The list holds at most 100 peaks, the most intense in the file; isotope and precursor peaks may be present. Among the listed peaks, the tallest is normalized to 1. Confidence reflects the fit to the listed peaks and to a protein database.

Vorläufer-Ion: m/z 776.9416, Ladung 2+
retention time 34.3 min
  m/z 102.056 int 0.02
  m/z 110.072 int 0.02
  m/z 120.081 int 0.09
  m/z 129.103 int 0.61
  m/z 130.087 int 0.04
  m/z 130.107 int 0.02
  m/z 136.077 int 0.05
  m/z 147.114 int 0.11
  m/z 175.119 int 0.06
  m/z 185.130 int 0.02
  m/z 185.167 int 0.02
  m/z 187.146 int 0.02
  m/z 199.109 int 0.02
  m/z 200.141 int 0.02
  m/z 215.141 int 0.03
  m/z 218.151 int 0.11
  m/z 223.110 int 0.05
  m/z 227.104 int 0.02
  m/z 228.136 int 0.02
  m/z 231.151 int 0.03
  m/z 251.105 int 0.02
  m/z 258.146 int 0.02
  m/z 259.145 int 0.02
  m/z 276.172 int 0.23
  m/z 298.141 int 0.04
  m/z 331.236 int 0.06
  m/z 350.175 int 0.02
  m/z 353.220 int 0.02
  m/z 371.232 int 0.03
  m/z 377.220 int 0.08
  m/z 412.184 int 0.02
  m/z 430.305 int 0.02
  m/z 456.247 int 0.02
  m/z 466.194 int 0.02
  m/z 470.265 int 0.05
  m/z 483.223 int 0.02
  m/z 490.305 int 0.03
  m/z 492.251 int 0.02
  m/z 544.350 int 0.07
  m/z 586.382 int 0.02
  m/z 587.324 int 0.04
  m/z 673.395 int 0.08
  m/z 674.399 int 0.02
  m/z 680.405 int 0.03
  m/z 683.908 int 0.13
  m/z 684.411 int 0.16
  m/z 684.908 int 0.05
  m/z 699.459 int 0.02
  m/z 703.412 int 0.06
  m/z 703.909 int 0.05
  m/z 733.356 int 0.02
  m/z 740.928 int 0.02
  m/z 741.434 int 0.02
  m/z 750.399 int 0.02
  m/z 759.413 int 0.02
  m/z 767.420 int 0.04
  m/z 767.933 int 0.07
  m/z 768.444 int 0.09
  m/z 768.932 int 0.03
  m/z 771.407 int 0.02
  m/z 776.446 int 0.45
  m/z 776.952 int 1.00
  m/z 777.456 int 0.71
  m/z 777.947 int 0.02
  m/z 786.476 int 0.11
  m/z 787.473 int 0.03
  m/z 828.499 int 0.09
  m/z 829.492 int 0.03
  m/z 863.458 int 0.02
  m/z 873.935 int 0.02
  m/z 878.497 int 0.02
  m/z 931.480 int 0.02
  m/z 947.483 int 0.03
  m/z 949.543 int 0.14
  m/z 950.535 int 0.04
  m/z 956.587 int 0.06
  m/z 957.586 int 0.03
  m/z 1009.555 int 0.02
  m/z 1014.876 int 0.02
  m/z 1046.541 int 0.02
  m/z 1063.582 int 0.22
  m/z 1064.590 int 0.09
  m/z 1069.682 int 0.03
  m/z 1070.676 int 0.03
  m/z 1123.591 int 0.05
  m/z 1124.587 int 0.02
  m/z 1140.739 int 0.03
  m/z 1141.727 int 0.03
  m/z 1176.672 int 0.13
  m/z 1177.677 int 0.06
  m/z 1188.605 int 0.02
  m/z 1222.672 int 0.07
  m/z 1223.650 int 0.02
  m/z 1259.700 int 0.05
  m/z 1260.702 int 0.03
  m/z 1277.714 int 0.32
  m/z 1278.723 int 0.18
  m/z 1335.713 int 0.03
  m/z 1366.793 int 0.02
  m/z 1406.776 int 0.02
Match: FKTLNYLENVLAK, probability 99%
Modifications: none; Elemental formula: C73H117N17O20; Calculated mass: 1551.8661 Da; Precursor error: +1.7 ppm; Intensity explained: 48%; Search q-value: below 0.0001; Precursor neutral mass: 1551.869 Da; Residues whose order the peaks leave open: none
Fragment assignments: 102.06: immonium E; 120.08: immonium F; 129.10: y1-H2O; 130.09: y1-NH3; 130.11: y1-H2O isotope; 136.08: immonium Y; 147.11: y1; 185.13: int. LA; 187.15: int. TL-CO; 200.14: y2-H2O; 215.14: int. TL; 218.15: y2; 228.14: int. LN; 259.15: b2-NH3; 276.17: b2; 331.24: y3; 377.22: b3; 430.31: y4; 456.25: int. LENV; 490.31: b4; 492.25: int. TLNY; 544.35: y5; 587.32: b5-NH3; 673.40: y6; 674.40: y6 isotope; 703.41: y12²⁺; 703.91: y12²⁺ isotope; 767.42: b6; 767.93: prec-H2O²⁺; 786.48: y7; 787.47: y7 isotope; 949.54: y8; 1009.56: b8; 1063.58: y9; 1064.59: y9 isotope; 1123.59: b9; 1124.59: b9 isotope; 1176.67: y10; 1177.68: y10 isotope; 1222.67: b10; 1259.70: y11-H2O; 1260.70: y11-H2O isotope; 1277.71: y11; 1278.72: y11 isotope; 1406.78: b12

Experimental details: The sample was taken from Desulfofundulus sp. TPOSR. The sample: strain: TPOSR (DSM 110707); genome: GCF_011393055.1; material: cells; treatment: lactate (20 mM) as electron donor; time: mid-exponential phase. Digestion: trypsin. Run on Orbitrap Exploris 480, fragmented with HCD.